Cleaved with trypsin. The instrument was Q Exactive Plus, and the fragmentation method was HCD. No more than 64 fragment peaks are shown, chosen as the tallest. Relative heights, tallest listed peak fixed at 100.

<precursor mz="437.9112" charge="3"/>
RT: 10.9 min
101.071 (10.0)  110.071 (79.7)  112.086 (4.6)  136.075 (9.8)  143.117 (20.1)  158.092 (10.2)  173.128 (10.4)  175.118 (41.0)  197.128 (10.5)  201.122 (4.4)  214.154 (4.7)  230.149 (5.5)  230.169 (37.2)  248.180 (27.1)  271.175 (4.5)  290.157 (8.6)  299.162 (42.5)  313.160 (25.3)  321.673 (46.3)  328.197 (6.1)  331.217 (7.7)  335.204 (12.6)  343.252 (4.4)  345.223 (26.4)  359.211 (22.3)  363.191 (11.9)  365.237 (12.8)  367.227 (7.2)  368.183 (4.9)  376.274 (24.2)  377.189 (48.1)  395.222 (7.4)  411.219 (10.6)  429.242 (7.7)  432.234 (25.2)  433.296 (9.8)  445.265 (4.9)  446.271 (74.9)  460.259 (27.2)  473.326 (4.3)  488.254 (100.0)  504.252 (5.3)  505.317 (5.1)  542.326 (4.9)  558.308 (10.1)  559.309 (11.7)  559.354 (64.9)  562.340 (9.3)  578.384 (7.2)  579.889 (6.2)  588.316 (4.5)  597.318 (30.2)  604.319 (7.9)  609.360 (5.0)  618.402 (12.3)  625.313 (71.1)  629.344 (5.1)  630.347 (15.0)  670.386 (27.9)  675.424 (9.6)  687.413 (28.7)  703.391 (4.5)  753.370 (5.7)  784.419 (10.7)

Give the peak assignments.
101.071 = Imm-Q, 110.071 = Imm-H, 112.086 = Imm-R-NH3, 158.092 = y1-NH3, 175.118 = y1, 230.169 = cleaved tag, 271.175 = y2-NH3, 313.160 = b3 2+, 328.197 = y3-NH3, 331.217 = a1, 335.204 = y6-H2O 2+, 345.223 = y3, 359.211 = b1, 368.183 = b4-H2O 2+, 377.189 = b4 2+, 429.242 = y4-NH3, 432.234 = p-NH3 3+, 446.271 = y4, 460.259 = a2, 488.254 = b2, 504.252 = b7-NH3 2+, 542.326 = y5-NH3, 559.354 = y5, 597.318 = a3, 625.313 = b3, 670.386 = y6-NH3, 687.413 = y6, 753.370 = b4

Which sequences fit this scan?
(tmt)-EEHQLTGLR 0.99

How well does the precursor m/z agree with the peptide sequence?
We calculate m/z 437.9121, so the error is -2.1 ppm.

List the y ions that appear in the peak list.
y1, y3, y4, y5 and y6.